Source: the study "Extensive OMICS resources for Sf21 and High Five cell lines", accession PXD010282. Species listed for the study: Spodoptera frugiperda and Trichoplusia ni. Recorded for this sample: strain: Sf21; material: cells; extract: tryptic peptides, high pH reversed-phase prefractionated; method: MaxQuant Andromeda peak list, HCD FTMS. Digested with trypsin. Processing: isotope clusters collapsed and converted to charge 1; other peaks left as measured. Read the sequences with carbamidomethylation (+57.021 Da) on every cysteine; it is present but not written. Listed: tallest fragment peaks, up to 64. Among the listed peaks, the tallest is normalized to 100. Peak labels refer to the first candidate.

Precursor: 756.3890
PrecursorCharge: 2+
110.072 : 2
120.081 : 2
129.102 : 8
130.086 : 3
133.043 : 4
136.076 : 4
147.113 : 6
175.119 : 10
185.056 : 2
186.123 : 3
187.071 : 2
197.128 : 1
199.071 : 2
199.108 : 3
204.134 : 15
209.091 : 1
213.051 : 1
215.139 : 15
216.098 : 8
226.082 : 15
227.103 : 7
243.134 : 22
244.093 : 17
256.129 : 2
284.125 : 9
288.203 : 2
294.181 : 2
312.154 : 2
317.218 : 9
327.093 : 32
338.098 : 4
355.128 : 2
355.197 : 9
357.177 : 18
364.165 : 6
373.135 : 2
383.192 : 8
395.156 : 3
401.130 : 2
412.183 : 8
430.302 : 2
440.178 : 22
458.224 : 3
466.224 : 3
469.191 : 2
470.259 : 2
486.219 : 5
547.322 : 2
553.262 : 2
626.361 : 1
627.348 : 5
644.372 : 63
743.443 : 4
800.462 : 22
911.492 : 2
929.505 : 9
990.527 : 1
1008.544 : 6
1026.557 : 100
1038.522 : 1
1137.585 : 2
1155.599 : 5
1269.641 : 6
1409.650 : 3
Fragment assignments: 175.119 = y1; 288.203 = y2; 547.322 = y5; 644.372 = y6; 743.443 = y7; 800.462 = y8; 929.505 = y9; 1026.557 = y10; 1155.599 = y11; 1269.641 = y12; 243.134 = b2; 357.177 = b3; 486.219 = b4; 626.361 = y6-H2O; 627.348 = y6-NH3; 911.492 = y9-H2O; 1008.544 = y10-H2O; 1137.585 = y11-H2O; 469.191 = b4-NH3; 215.139 = a2; 458.224 = a4; 187.071 = internal-EG; 197.128 = internal-VP; 199.108 = internal-EP-CO; 209.091 = internal-EP-H2O; 216.098 = internal-EN-CO; 226.082 = internal-EN-H2O; 227.103 = internal-EP; 244.093 = internal-EN; 284.125 = internal-PEG; 373.135 = internal-ENE; 383.192 = internal-PEGV; 470.259 = internal-PSTAL
Assignment: LENEPEGVPSTALR - 99%
Mass error: +0.5 ppm; Taxon: Spodoptera frugiperda; Order not fixed by the main ion series: L1-E2, S10-A12